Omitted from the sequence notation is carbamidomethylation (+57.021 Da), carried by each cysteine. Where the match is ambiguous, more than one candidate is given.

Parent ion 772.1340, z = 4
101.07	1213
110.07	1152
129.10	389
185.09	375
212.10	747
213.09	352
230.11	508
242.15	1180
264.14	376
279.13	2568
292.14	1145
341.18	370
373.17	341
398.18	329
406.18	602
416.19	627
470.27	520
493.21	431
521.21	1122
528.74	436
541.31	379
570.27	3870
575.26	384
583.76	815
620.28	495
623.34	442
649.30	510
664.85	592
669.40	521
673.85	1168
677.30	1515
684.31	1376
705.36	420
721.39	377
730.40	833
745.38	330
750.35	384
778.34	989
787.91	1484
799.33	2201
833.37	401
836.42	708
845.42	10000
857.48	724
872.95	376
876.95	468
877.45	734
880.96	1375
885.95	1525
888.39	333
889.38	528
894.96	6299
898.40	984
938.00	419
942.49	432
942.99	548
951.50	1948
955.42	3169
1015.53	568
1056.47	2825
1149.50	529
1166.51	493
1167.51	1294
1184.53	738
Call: AELRAKSTPSGFTLDDVIQTGVDNPGHPY [0.99]
Explained intensity: 81%
Protein match: Creatine kinase B-type (CKB, P12277)
Protein positions: 40-68
Precursor neutral mass: 3084.507 Da
Assigned peaks:
y2 +PY: 279.13
y3 +H: 416.19
y5 +PG: 570.27
y6 +N: 684.31
y7 +D: 799.33
y8 +V: 898.40
y9 +G: 955.42
y10 +T: 1056.47
y10++: 528.74
y11 +Q: 1184.53
b4: 470.27
b5 +A: 541.31
b6 +K: 669.40
b8 +ST: 857.48
b12++: 623.34
b13++ +T: 673.85
b14++ +L: 730.40
b15++ +D: 787.91
b16++ +D: 845.42
b17++ +V: 894.96
b18++ +I: 951.50
b19++ +Q: 1015.53
y3-H2O: 398.18
y11-H2O: 1166.51
y11-NH3: 1167.51
y11-H2O++: 583.76
b13-H2O++: 664.85
b14-H2O++: 721.39
b16-H2O++: 836.42
b17-H2O++: 885.95
b18-H2O++: 942.49
b18-NH3++: 942.99
int PS: 185.09
int NP: 212.10
int QT: 230.11
int IQ: 242.15
int PGH: 292.14
int STPS: 373.17
int NPGH: 406.18
immonium Q: 101.07
immonium H: 110.07

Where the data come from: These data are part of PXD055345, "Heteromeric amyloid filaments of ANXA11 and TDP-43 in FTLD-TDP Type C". The sample was taken from Homo sapiens. Sample details: material: prefrontal cortex, sarkosyl-insoluble filament extract; clinical group: FTLD-TDP type C; extract: sarkosyl-insoluble, chymotrypsin digest; fraction: 1. Digest: chymotrypsin. MS/MS on Q Exactive Plus, fragmentation by HCD.